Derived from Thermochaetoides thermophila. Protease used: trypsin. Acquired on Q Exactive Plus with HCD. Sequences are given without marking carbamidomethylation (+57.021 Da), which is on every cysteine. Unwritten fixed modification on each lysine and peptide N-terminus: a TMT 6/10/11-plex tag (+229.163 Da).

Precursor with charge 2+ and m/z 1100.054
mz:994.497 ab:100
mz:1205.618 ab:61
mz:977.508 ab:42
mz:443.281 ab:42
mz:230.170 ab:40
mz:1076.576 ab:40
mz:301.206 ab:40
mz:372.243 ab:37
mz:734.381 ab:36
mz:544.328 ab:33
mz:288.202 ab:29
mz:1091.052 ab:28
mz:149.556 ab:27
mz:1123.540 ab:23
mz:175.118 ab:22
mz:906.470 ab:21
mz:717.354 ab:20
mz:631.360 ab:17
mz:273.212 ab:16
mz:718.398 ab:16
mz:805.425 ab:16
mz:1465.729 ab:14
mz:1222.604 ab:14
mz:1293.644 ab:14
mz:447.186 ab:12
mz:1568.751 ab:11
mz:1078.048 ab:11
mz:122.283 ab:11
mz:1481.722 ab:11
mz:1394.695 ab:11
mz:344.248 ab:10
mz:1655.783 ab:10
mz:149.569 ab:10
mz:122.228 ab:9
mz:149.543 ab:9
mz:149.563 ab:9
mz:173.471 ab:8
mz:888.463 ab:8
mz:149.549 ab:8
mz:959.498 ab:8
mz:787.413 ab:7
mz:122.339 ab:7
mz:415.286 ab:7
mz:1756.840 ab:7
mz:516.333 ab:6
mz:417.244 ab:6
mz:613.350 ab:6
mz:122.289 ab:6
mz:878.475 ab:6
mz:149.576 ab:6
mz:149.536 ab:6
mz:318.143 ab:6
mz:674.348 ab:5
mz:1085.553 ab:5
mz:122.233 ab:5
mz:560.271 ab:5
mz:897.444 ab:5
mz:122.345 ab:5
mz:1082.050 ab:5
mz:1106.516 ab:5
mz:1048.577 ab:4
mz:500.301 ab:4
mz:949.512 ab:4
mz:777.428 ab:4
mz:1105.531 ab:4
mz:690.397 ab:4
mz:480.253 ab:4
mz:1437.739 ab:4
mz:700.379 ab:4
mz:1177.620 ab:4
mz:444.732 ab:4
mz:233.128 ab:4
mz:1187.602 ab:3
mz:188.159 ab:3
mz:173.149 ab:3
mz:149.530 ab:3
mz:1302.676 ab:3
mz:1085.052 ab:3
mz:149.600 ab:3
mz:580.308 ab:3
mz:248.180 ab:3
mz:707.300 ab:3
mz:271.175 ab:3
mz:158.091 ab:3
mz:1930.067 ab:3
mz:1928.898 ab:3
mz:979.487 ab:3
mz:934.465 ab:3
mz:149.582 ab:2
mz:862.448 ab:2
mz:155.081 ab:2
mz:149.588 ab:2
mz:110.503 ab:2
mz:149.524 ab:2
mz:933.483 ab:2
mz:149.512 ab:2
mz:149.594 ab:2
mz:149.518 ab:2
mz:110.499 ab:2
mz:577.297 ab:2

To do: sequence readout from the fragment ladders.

Precursor m/z 1100.054 at 2+ works out to 2198.093 Da neutral mass.

y ions read from the C-terminal end; the starting point is water plus a proton (19.018):
y1 175.118: +156.100 = R
y2 288.202: +113.084 = L/I
y3 417.244: +129.042 = E
y4 580.308: +163.064 = Y
y6 734.381: +154.073 = tentatively G + P, order unknown
y7 897.444: +163.063 = Y
y8 994.497: +97.053 = P
y9 1123.540: +129.043 = E
y10 1222.604: +99.064 = V
y11 1293.644: +71.040 = A
y12 1394.695: +101.051 = T
y13 1481.722: +87.027 = S
y14 1568.751: +87.029 = S
y15 1655.783: +87.032 = S
y16 1756.840: +101.057 = T
Subtracting the last y ion from MH+: 442.26 = tentatively N + V, after taking off the terminal +229.16, order unknown

We read the b series from the N-terminus, starting from a proton (1.007):
b1 301.206: +300.199 = A with the terminal +229.16
b2 372.243: +71.037 = A
b3 443.281: +71.038 = A
b4 544.328: +101.047 = T
b5 631.360: +87.032 = S
b6 718.398: +87.038 = S
b7 805.425: +87.027 = S
b8 906.470: +101.045 = T
b9 977.508: +71.038 = A
b10 1076.576: +99.068 = V
b11 1205.618: +129.042 = E
b12 1302.676: +97.058 = P
b13 1465.729: +163.053 = Y

Partial sequence: AAATSSSTAVEPY<gap 154.073>YELR. Read L as L or I.

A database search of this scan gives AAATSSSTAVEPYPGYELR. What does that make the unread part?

- PG: calculated 154.074, observed 154.073
Total: 2198.106 Da calculated, 2198.093 Da from the precursor.

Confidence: 99%
Interpreted peaks: 155.081 internal-PG, 158.091 y1-NH3+, 175.118 y1+, 230.170 whole tag, 271.175 y2-NH3+, 273.212 a1+, 288.202 y2+, 301.206 b1+, 318.143 internal-YPG, 344.248 a2+, 372.243 b2+, 415.286 a3+, 417.244 y3+, 443.281 b3+, 447.186 internal-PGYE, 516.333 a4+, 544.328 b4+, 560.271 internal-PGYEL, 580.308 y4+, 613.350 b5-H2O+, 631.360 b5+, 690.397 a6+, 700.379 b6-H2O+, 707.300 internal-PYPGYE, 717.354 y6-NH3+, 718.398 b6+, 734.381 y6+, 777.428 a7+, 787.413 b7-H2O+, 805.425 b7+, 878.475 a8+, 888.463 b8-H2O+, 897.444 y7+, 906.470 b8+, 949.512 a9+, 959.498 b9-H2O+, 977.508 b9+, 994.497 y8+, 1048.577 a10+, 1076.576 b10+, 1091.052 p-H2O++, 1105.531 y9-H2O+, 1106.516 y9-NH3+, 1123.540 y9+, 1177.620 a11+, 1187.602 b11-H2O+, 1205.618 b11+, 1222.604 y10+, 1293.644 y11+, 1302.676 b12+, 1394.695 y12+, 1437.739 a13+, 1465.729 b13+, 1481.722 y13+, 1568.751 y14+, 1655.783 y15+, 1756.840 y16+